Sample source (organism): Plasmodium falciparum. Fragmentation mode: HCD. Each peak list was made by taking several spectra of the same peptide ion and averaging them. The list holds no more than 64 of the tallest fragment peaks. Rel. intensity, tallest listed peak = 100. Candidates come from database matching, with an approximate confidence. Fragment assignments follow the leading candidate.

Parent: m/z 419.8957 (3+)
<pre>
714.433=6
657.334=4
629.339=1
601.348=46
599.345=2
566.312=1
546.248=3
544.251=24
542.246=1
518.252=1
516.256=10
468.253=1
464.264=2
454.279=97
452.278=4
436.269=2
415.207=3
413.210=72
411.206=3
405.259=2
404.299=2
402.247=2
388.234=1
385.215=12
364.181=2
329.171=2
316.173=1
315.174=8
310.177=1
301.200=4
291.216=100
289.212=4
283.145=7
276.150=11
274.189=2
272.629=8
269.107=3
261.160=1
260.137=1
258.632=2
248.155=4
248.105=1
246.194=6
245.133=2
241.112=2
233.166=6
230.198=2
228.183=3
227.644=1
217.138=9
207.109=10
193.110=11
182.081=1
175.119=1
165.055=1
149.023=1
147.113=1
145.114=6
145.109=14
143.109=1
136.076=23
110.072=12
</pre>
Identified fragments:
- Imm-H, 110.072
- Imm-Y, 136.076
- whole tag, 145.109
- b2^2+, 207.109
- internal-ML-CO, 217.138
- y2^2+, 227.644
- internal-LF-CO, 233.166
- internal-HM-CO, 241.112
- internal-ML, 245.133
- a1, 248.155
- internal-LF, 261.160
- internal-HM, 269.107
- b3^2+, 272.629
- y1-NH3, 274.189
- b1, 276.150
- y1, 291.216
- b4^2+, 329.171
- a2, 385.215
- b2, 413.210
- y2-H2O, 436.269
- y2, 454.279
- a3, 516.256
- b3, 544.251
- y3, 601.348
- precursor^2+, 629.339
- b4, 657.334
- y4, 714.433
Peptide call: (itraq4)-MHMLFYK(itraq4) - very strong, 99%
Monoisotopic mass: 1256.6653 Da; Intensity explained: 83%; Bonds covered: 6 of 6; Order not fixed by the main ion series: none